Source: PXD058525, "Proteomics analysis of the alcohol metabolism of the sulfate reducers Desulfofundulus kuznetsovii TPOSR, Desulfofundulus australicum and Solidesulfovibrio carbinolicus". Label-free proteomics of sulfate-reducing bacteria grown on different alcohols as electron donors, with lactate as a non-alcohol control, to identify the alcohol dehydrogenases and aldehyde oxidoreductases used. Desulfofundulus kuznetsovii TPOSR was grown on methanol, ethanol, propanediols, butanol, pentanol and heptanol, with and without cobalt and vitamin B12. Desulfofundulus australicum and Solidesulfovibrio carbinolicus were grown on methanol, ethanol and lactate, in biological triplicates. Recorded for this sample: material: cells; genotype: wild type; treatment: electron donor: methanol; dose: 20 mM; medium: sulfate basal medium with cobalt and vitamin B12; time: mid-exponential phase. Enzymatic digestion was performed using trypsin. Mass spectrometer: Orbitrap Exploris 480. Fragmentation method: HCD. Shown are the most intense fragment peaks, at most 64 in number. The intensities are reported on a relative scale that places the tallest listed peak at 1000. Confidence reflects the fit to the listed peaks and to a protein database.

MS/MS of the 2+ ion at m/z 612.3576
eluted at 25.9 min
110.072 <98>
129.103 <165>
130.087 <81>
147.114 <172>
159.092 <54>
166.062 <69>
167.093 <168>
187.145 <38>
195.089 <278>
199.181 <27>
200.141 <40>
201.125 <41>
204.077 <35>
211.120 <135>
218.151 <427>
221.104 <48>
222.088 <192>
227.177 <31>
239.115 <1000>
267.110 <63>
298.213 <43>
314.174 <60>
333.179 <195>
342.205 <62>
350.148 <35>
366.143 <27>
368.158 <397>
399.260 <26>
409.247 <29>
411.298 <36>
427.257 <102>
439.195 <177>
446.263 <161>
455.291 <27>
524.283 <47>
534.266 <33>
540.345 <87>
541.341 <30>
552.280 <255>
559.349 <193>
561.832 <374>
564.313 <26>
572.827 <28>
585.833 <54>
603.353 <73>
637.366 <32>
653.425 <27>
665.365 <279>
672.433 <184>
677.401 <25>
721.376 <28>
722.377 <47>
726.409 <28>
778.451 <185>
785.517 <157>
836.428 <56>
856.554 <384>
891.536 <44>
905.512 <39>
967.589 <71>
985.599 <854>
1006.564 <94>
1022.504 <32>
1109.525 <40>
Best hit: THEALILLDAK, secure, 99%
Modified residues: none
Chemical formula: C55H94N14O17
Calculated mass: 1222.6921 Da
Cleavages seen: 10 of 10
From protein: Heat resistance protein YfdX1 (C3Y92_06055, A0A4P6HIE6)
Observed mass: 1222.701 Da
Stretches of unproven order: none
What each peak is:
| m/z | ion |
|---|---|
| 147.11 | y1 +K |
| 218.15 | y2 +A |
| 333.18 | y3 +D |
| 446.26 | y4 +L |
| 559.35 | y5 +L |
| 672.43 | y6 +I |
| 785.52 | y7 +L |
| 856.55 | y8 +A |
| 985.60 | y9 +E |
| 561.83 | y10^2 +H |
| 239.12 | b2 +TH |
| 368.16 | b3 +E |
| 439.20 | b4 +A |
| 552.28 | b5 +L |
| 665.37 | b6 +I |
| 778.45 | b7 +L |
| 891.54 | b8 +L |
| 1006.56 | b9 +D |
| 129.10 | y1-18 |
| 130.09 | y1-17 |
| 200.14 | y2-18 |
| 201.13 | y2-17 |
| 541.34 | y5-18 |
| 967.59 | y9-18 |
| 221.10 | b2-18 |
| 350.15 | b3-18 |
| 534.27 | b5-18 |
| 211.12 | a2 |
| 524.28 | a5 |
| 637.37 | a6 |
| 603.35 | prec-18^2 |
| 199.18 | int. LI-28 |
| 227.18 | int. LI |
| 267.11 | int. HE |
| 298.21 | int. ALI |
| 314.17 | int. EAL |
| 342.21 | int. LLD |
| 411.30 | int. ALIL |
| 427.26 | int. EALI |
| 455.29 | int. ILLD |
| 110.07 | imm. H |